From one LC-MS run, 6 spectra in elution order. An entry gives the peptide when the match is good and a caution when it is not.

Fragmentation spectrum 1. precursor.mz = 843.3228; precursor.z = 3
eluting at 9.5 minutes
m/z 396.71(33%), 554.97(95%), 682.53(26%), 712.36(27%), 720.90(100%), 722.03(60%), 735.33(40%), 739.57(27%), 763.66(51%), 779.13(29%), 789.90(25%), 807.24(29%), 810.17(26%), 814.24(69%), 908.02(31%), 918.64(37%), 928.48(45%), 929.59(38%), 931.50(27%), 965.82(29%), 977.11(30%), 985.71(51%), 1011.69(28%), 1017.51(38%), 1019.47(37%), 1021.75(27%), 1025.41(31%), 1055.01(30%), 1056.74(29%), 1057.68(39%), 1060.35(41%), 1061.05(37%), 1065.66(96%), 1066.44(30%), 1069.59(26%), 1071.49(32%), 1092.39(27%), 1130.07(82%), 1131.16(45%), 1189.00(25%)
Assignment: [+27.9949]-KLEC[+57.0215]NGENDC[+57.0215]GDNSDERDC[+57.0215]GR [0.35]
Explained peaks:
m/z 396.71(33%) <y6++>, 554.97(95%) <y9++>, 682.53(26%) <unknown>, 712.36(27%) <b6-H2O+ or y12-NH3++>, 720.90(100%) <y12++>, 722.03(60%) <unknown>, 735.33(40%) <unknown>, 739.57(27%) <unknown>, 763.66(51%) <unknown>, 779.13(29%) <unknown>, 789.90(25%) <unknown>, 807.24(29%) <unknown>, 810.17(26%) <unknown>, 814.24(69%) <unknown>, 908.02(31%) <unknown>, 918.64(37%) <unknown>, 928.48(45%) <y16++>, 929.59(38%) <unknown>, 931.50(27%) <unknown>, 965.82(29%) <unknown>, 977.11(30%) <unknown>, 985.71(51%) <y17++>, 1011.69(28%) <b17++>, 1017.51(38%) <unknown>, 1019.47(37%) <unknown>, 1021.75(27%) <unknown>, 1025.41(31%) <unknown>, 1055.01(30%) <unknown>, 1056.74(29%) <unknown>, 1057.68(39%) <unknown>, 1060.35(41%) <unknown>, 1061.05(37%) <unknown>, 1065.66(96%) <y18++>, 1066.44(30%) <unknown>, 1069.59(26%) <unknown>, 1071.49(32%) <unknown>, 1092.39(27%) <unknown>, 1130.07(82%) <y19++>, 1131.16(45%) <unknown>, 1189.00(25%) <unknown>

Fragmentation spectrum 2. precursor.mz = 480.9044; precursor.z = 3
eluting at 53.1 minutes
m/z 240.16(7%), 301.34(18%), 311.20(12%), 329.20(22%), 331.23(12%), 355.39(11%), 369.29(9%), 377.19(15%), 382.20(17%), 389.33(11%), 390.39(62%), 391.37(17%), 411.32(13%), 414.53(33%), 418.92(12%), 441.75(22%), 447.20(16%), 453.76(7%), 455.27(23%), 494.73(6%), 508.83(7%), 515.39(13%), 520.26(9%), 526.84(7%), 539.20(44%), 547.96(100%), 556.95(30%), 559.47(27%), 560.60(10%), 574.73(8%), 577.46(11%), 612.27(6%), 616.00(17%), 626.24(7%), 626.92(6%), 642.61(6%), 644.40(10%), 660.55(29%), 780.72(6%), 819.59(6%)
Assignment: [+27.9949]-YHWEHTGLTLR [0.85]
Explained peaks:
m/z 240.16(7%) <unknown>, 301.34(18%) <unknown>, 311.20(12%) <b2-H2O+>, 329.20(22%) <b2+>, 331.23(12%) <unknown>, 355.39(11%) <unknown>, 369.29(9%) <unknown>, 377.19(15%) <unknown>, 382.20(17%) <unknown>, 389.33(11%) <y3+>, 390.39(62%) <y7-H2O++>, 391.37(17%) <unknown>, 411.32(13%) <unknown>, 414.53(33%) <unknown>, 418.92(12%) <unknown>, 441.75(22%) <b6++>, 447.20(16%) <unknown>, 453.76(7%) <unknown>, 455.27(23%) <unknown>, 494.73(6%) <unknown>, 508.83(7%) <unknown>, 515.39(13%) <b3+>, 520.26(9%) <unknown>, 526.84(7%) <b8++>, 539.20(44%) <unknown>, 547.96(100%) <y9-H2O++>, 556.95(30%) <y9++>, 559.47(27%) <y5+>, 560.60(10%) <y5+ isotope>, 574.73(8%) <unknown>, 577.46(11%) <b9++>, 612.27(6%) <unknown>, 616.00(17%) <unknown>, 626.24(7%) <unknown>, 626.92(6%) <unknown>, 642.61(6%) <unknown>, 644.40(10%) <b4+>, 660.55(29%) <y6+>, 780.72(6%) <unknown>, 819.59(6%) <unknown>

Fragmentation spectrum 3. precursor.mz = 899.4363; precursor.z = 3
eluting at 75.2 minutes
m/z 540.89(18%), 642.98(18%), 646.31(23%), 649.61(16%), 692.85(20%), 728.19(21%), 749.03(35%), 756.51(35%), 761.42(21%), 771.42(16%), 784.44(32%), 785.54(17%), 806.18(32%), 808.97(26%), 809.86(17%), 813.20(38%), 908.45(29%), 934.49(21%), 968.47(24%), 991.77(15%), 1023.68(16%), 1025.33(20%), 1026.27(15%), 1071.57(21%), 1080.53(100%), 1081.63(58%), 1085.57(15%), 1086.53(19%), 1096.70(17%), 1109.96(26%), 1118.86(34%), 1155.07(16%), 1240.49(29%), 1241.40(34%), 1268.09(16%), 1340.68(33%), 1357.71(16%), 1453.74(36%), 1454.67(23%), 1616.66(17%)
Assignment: YVSH[+15.9949]FETEGPHVLLYFDSVPTSR [0.20]; or YVSHFETEGP[+15.9949]HVLLYFDSVPTSR [0.10]; or YVSHFETEGPH[+15.9949]VLLYFDSVPTSR [0.05]
The site of the modification is ambiguous.
Explained peaks (top candidate):
m/z 540.89(18%) <unknown>, 642.98(18%) <unknown>, 646.31(23%) <y6+>, 649.61(16%) <y11++>, 692.85(20%) <unknown>, 728.19(21%) <unknown>, 749.03(35%) <unknown>, 756.51(35%) <unknown>, 761.42(21%) <y7+>, 771.42(16%) <unknown>, 784.44(32%) <unknown>, 785.54(17%) <unknown>, 806.18(32%) <unknown>, 808.97(26%) <unknown>, 809.86(17%) <unknown>, 813.20(38%) <b14++>, 908.45(29%) <y8+>, 934.49(21%) <unknown>, 968.47(24%) <b16++>, 991.77(15%) <unknown>, 1023.68(16%) <unknown>, 1025.33(20%) <unknown>, 1026.27(15%) <unknown>, 1071.57(21%) <y9+>, 1080.53(100%) <unknown>, 1081.63(58%) <unknown>, 1085.57(15%) <unknown>, 1086.53(19%) <unknown>, 1096.70(17%) <unknown>, 1109.96(26%) <b19-H2O++>, 1118.86(34%) <b19++>, 1155.07(16%) <unknown>, 1240.49(29%) <unknown>, 1241.40(34%) <unknown>, 1268.09(16%) <unknown>, 1340.68(33%) <unknown>, 1357.71(16%) <unknown>, 1453.74(36%) <unknown>, 1454.67(23%) <unknown>, 1616.66(17%) <unknown>

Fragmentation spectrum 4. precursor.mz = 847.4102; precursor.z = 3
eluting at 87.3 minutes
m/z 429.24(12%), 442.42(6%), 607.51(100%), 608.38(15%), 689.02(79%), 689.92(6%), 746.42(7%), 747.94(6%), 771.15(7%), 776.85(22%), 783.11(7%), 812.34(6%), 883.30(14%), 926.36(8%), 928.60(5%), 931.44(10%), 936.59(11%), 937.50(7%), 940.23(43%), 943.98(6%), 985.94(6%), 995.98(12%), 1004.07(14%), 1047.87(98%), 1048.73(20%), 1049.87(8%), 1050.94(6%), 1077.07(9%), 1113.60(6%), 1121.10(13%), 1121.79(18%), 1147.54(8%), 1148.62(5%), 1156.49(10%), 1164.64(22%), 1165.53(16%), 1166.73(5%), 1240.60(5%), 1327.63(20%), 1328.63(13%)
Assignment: [+27.9949]-IASFSQNC[+57.0215]DIYPGKDFVQPPTK [0.85]
Explained peaks:
m/z 429.24(12%) <b4-H2O+>, 442.42(6%) <y4+>, 607.51(100%) <y11++>, 608.38(15%) <unknown>, 689.02(79%) <y12++>, 689.92(6%) <unknown>, 746.42(7%) <unknown>, 747.94(6%) <y19+++>, 771.15(7%) <unknown>, 776.85(22%) <y20+++>, 783.11(7%) <unknown>, 812.34(6%) <unknown>, 883.30(14%) <y15++>, 926.36(8%) <unknown>, 928.60(5%) <unknown>, 931.44(10%) <unknown>, 936.59(11%) <b8+ or b16++>, 937.50(7%) <unknown>, 940.23(43%) <y16++>, 943.98(6%) <unknown>, 985.94(6%) <b17++>, 995.98(12%) <unknown>, 1004.07(14%) <y17++>, 1047.87(98%) <y18++>, 1048.73(20%) <unknown>, 1049.87(8%) <unknown>, 1050.94(6%) <unknown>, 1077.07(9%) <unknown>, 1113.60(6%) <unknown>, 1121.10(13%) <y19++>, 1121.79(18%) <unknown>, 1147.54(8%) <unknown>, 1148.62(5%) <unknown>, 1156.49(10%) <unknown>, 1164.64(22%) <b10+ or y20++>, 1165.53(16%) <unknown>, 1166.73(5%) <unknown>, 1240.60(5%) <unknown>, 1327.63(20%) <b11+>, 1328.63(13%) <b11+ isotope>

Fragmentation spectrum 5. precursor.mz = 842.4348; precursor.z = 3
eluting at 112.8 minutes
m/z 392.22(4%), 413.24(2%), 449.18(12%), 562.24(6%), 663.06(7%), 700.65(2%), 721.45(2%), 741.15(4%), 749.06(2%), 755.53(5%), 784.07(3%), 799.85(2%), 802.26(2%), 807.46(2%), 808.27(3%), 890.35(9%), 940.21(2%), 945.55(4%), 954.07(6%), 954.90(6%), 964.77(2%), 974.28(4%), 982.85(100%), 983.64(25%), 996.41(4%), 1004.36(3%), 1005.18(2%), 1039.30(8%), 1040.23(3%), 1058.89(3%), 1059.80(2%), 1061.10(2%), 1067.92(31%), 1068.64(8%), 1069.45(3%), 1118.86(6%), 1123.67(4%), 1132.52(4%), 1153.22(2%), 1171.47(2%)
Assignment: [+27.9949]-SFEGLGQLEVLTLDHNQLQEVK [0.35]
Explained peaks:
m/z 392.22(4%) <b3+>, 413.24(2%) <unknown>, 449.18(12%) <b4+>, 562.24(6%) <b5+>, 663.06(7%) <y11++>, 700.65(2%) <unknown>, 721.45(2%) <unknown>, 741.15(4%) <unknown>, 749.06(2%) <unknown>, 755.53(5%) <unknown>, 784.07(3%) <unknown>, 799.85(2%) <unknown>, 802.26(2%) <unknown>, 807.46(2%) <unknown>, 808.27(3%) <unknown>, 890.35(9%) <y15++>, 940.21(2%) <unknown>, 945.55(4%) <unknown>, 954.07(6%) <y16++>, 954.90(6%) <unknown>, 964.77(2%) <unknown>, 974.28(4%) <unknown>, 982.85(100%) <y17++>, 983.64(25%) <unknown>, 996.41(4%) <unknown>, 1004.36(3%) <unknown>, 1005.18(2%) <unknown>, 1039.30(8%) <y18++>, 1040.23(3%) <unknown>, 1058.89(3%) <unknown>, 1059.80(2%) <unknown>, 1061.10(2%) <unknown>, 1067.92(31%) <y19++>, 1068.64(8%) <unknown>, 1069.45(3%) <unknown>, 1118.86(6%) <unknown>, 1123.67(4%) <unknown>, 1132.52(4%) <unknown>, 1153.22(2%) <unknown>, 1171.47(2%) <unknown>

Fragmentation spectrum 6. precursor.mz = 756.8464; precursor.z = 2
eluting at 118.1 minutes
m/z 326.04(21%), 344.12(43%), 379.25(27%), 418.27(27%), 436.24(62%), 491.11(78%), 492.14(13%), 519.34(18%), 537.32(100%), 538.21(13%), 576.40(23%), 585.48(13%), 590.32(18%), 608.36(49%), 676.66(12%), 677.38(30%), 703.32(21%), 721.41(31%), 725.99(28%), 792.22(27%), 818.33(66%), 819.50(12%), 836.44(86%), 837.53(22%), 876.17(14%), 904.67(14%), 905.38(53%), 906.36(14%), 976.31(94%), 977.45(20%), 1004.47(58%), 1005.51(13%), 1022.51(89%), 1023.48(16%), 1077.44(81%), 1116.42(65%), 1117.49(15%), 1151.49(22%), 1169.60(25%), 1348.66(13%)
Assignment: [+27.9949]-EWFWDLATGTMK [0.90]
Explained peaks:
m/z 326.04(21%) <b2-H2O+>, 344.12(43%) <b2+>, 379.25(27%) <y3+>, 418.27(27%) <y4-H2O+>, 436.24(62%) <y4+>, 491.11(78%) <b3+>, 492.14(13%) <b3+ isotope>, 519.34(18%) <y5-H2O+>, 537.32(100%) <y5+>, 538.21(13%) <y5+ isotope>, 576.40(23%) <y10-H2O++>, 585.48(13%) <y10++>, 590.32(18%) <y6-H2O+>, 608.36(49%) <y6+>, 676.66(12%) <unknown>, 677.38(30%) <b4+>, 703.32(21%) <y7-H2O+>, 721.41(31%) <y7+>, 725.99(28%) <unknown>, 792.22(27%) <b5+>, 818.33(66%) <unknown>, 819.50(12%) <unknown>, 836.44(86%) <y8+>, 837.53(22%) <y8+ isotope>, 876.17(14%) <unknown>, 904.67(14%) <unknown>, 905.38(53%) <b6+>, 906.36(14%) <b6+ isotope>, 976.31(94%) <b7+>, 977.45(20%) <b7+ isotope>, 1004.47(58%) <unknown>, 1005.51(13%) <unknown>, 1022.51(89%) <y9+>, 1023.48(16%) <y9+ isotope>, 1077.44(81%) <b8+>, 1116.42(65%) <b9-H2O+>, 1117.49(15%) <b9-H2O+ isotope>, 1151.49(22%) <y10-H2O+>, 1169.60(25%) <y10+>, 1348.66(13%) <b11-H2O+>

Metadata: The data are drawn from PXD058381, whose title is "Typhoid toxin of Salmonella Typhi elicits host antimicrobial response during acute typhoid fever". Species of origin: Homo sapiens. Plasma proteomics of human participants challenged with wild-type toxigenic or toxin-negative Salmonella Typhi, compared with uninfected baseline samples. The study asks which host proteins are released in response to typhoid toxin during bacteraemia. The sample: material: blood plasma, immunodepleted of 14 abundant proteins. The digest was prepared with trypsin. The instrument in this experiment was LTQ Orbitrap Elite; ions were fragmented by CID. MS2 resolution: low (0.5 m/z tolerance).